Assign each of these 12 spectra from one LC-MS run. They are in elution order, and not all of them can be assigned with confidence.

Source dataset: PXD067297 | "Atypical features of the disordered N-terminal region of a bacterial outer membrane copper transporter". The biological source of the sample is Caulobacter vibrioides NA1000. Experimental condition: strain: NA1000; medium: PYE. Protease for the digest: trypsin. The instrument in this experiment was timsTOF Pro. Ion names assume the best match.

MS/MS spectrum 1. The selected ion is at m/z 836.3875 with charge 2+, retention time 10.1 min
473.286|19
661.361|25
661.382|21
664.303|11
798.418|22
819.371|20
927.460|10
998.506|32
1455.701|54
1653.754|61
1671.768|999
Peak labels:
473.286 y4
661.361 y6
798.418 y7
927.460 y8
998.506 y9
1455.701 y13
1671.768 parent
Call: SEQNNTAEHSTGQLR
Estimated probability: 90%
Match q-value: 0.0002
Protein's organism: Caulobacter vibrioides
Observed mass: 1670.760 Da

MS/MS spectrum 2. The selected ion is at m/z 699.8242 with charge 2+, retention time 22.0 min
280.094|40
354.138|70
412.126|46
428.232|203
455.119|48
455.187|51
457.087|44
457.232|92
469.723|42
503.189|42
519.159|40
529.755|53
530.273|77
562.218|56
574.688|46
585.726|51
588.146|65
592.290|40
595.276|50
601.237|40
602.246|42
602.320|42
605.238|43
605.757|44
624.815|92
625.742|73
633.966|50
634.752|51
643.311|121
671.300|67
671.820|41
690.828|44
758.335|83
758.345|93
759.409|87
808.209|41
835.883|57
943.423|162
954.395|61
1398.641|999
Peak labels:
643.311 y7
690.828 parent-H2O++
758.345 y8
943.423 y10
1398.641 parent
Call: GPMGLGQDGGGEAPR
Estimated probability: 60%
Could also be: none of these, probability 40%
Observed mass: 1397.634 Da

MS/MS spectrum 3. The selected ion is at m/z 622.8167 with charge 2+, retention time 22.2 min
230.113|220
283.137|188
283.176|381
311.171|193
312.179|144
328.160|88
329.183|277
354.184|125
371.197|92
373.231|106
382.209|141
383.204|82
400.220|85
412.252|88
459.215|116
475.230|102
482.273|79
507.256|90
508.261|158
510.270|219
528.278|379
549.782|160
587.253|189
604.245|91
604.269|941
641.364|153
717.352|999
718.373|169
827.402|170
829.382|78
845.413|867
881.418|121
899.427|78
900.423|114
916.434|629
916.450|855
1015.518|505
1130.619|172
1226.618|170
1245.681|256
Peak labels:
230.113 b3
311.171 b4-H2O
329.183 b4
382.209 b5-H2O
400.220 b5
475.230 y4
508.261 y9++
510.270 b6-H2O
528.278 b6
549.782 y10-H2O++
604.269 y5
641.364 b7
717.352 y6
827.402 y7-H2O
845.413 y7
899.427 y8-NH3
916.450 y8
1015.518 y9
Call: GATVAQIENDAR
Estimated probability: 99%
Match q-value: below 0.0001
Protein's organism: Caulobacter vibrioides
Observed mass: 1243.619 Da

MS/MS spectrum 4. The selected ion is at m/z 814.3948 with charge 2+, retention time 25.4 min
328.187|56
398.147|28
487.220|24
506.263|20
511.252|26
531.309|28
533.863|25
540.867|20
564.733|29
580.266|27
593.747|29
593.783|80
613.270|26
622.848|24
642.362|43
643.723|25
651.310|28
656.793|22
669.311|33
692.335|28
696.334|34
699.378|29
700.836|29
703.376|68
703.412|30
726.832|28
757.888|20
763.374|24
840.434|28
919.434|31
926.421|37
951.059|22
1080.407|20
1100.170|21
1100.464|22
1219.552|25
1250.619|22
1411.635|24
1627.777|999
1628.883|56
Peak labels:
328.187 b3
511.252 b5-H2O
593.783 y11++
703.376 y7
840.434 y8
1627.777 parent
Call: DLVNSC(+57.02)VHGDATLAR
Estimated probability: 90%
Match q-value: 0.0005
Protein's organism: Caulobacter vibrioides
Observed mass: 1626.775 Da

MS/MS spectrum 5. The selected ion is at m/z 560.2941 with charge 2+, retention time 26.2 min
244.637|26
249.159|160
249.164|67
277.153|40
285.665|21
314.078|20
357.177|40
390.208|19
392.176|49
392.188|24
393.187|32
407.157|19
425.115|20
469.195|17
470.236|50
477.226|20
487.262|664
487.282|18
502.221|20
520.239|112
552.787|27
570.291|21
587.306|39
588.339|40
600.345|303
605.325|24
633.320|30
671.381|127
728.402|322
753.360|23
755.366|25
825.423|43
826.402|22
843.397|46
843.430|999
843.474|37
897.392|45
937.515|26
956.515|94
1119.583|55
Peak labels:
249.159 a2
277.153 b2
357.177 int(LDGA)
390.208 y4
392.176 b3
470.236 y5-NH3
487.262 y5
502.221 b5-H2O
520.239 b5
600.345 y6
605.325 a6
633.320 b6
671.381 y7
728.402 y8
825.423 y9-H2O
826.402 y9-NH3
843.430 y9
956.515 y10
Call: YLDGALPAGSR
Estimated probability: 99%
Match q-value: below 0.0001
Protein's organism: Caulobacter vibrioides
Observed mass: 1118.574 Da

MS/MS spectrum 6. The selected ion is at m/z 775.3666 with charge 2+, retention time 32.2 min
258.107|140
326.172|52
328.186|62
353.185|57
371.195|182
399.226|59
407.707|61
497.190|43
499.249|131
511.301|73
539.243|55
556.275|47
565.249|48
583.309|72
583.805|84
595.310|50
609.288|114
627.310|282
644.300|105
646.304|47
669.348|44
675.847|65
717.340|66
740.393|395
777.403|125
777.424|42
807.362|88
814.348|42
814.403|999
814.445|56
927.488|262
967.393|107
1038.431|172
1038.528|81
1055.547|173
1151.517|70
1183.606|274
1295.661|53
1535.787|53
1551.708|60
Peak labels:
328.186 b3
399.226 b4
644.300 y6
807.362 y7
967.393 y8
1038.431 y9
1151.517 y10
Call: VEVALAC(+57.02)YPEAGDR
Estimated probability: 90%
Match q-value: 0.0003
Protein's organism: Caulobacter vibrioides
Observed mass: 1548.719 Da

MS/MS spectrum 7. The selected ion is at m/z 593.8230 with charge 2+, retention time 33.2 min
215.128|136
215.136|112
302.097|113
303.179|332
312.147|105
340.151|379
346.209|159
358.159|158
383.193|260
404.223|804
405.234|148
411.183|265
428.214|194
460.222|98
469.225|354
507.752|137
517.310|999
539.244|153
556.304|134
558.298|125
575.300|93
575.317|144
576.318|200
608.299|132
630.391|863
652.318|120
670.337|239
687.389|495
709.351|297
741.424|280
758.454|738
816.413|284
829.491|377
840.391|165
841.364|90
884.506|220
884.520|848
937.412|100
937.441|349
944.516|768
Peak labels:
215.136 a2
303.179 y3
340.151 b3-H2O
358.159 b3
404.223 y4
411.183 b4-H2O
428.214 int(LDAQ)
517.310 y5
539.244 b5-H2O
630.391 y6
652.318 b6-H2O
670.337 b6
741.424 y7-NH3
758.454 y7
829.491 y8
944.516 y9
Call: ELDAQLITGAR
Estimated probability: 99%
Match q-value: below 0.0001
Protein's organism: Caulobacter vibrioides
Observed mass: 1185.631 Da

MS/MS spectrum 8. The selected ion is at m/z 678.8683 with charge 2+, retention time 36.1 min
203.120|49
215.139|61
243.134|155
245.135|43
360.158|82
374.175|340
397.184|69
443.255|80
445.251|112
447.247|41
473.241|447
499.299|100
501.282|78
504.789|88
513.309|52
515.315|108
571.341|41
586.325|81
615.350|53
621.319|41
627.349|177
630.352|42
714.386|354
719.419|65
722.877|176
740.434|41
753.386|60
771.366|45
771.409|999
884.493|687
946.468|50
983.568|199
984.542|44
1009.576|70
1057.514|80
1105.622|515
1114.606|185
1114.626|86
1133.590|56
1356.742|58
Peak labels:
215.139 a2
243.134 b2
360.158 int(EMV)
374.175 b3
397.184 int(GPNQ)
473.241 b4
586.325 b5
714.386 y6
771.409 y7
884.493 y8
983.568 y9
1114.606 y10
Call: IEMVIGPNQISR
Estimated probability: 90%
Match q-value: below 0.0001
Protein's organism: Caulobacter vibrioides
Observed mass: 1355.722 Da

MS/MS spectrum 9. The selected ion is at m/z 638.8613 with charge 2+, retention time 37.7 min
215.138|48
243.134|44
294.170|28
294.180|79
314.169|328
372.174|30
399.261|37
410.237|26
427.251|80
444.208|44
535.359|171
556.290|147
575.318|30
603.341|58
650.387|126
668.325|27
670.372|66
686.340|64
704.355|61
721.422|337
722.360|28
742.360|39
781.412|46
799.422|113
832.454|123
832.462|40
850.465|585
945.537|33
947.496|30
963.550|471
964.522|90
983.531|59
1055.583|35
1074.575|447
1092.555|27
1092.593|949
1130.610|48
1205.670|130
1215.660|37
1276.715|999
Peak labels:
215.138 int(IE-CO)
243.134 int(IE)
294.180 y2
314.169 b3
372.174 int(EIE)
399.261 a4
427.251 b4
444.208 int(EADK)
535.359 y4
556.290 b5
603.341 y10++
650.387 y5
721.422 y6
742.360 b7
832.454 y7-H2O
850.465 y7
945.537 y8-H2O
963.550 y8
983.531 b9
1074.575 y9-H2O
1092.593 y9
1130.610 b10
1205.670 y10
1276.715 parent
Call: AIEIEADKLFK
Estimated probability: 99%
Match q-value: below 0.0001
Protein's organism: Caulobacter vibrioides
Observed mass: 1275.708 Da

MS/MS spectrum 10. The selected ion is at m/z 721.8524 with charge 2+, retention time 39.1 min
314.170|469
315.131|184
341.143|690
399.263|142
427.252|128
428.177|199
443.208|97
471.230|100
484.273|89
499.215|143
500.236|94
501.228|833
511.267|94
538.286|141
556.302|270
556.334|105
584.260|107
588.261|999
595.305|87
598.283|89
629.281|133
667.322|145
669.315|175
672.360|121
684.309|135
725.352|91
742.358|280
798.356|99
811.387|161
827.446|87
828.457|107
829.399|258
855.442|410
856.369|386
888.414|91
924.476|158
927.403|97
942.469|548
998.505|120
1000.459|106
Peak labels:
314.170 b3
315.131 y4-H2O
341.143 int(PAGD)
427.252 b4
501.228 y6
538.286 b5-H2O
556.302 b5
588.261 y7
667.322 b6-H2O
742.358 b7
827.446 a8
855.442 b8
942.469 b9
Call: EALIEEGLSPAGDAA
Estimated probability: 90%
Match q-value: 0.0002
Protein's organism: Caulobacter vibrioides
Observed mass: 1441.690 Da

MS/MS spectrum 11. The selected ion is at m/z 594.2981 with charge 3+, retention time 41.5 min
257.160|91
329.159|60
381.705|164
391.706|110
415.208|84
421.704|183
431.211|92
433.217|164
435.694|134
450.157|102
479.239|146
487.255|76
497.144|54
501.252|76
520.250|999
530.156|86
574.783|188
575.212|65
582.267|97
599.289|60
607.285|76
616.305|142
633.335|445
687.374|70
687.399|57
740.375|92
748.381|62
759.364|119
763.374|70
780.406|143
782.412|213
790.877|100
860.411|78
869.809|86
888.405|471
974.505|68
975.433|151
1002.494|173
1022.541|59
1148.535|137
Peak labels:
329.159 y3-NH3
381.705 y7-H2O++
415.208 y4-H2O
433.217 y4
501.252 b9++
520.250 y5
574.783 b10++
616.305 y6-NH3
633.335 y6
759.364 b7
763.374 y7-NH3
780.406 y7
860.411 a8
888.405 b8
1022.541 y9
Call: SDRSELAELFLSSNGR
Estimated probability: 90%
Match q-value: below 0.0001
Protein's organism: Caulobacter vibrioides
Observed mass: 1779.872 Da

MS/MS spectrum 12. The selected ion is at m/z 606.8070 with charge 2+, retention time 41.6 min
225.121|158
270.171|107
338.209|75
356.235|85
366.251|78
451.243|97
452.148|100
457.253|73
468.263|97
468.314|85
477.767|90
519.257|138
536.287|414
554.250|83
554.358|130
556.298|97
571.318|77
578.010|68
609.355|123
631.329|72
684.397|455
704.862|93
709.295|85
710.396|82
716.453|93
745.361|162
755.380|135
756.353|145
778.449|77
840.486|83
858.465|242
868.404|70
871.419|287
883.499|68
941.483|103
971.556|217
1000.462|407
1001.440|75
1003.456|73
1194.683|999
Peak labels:
519.257 y4-NH3
536.287 y4
871.419 y7
1000.462 y8
Call: VLEFGMFNQK
Estimated probability: 90%
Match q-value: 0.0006
Protein's organism: Caulobacter vibrioides
Observed mass: 1211.599 Da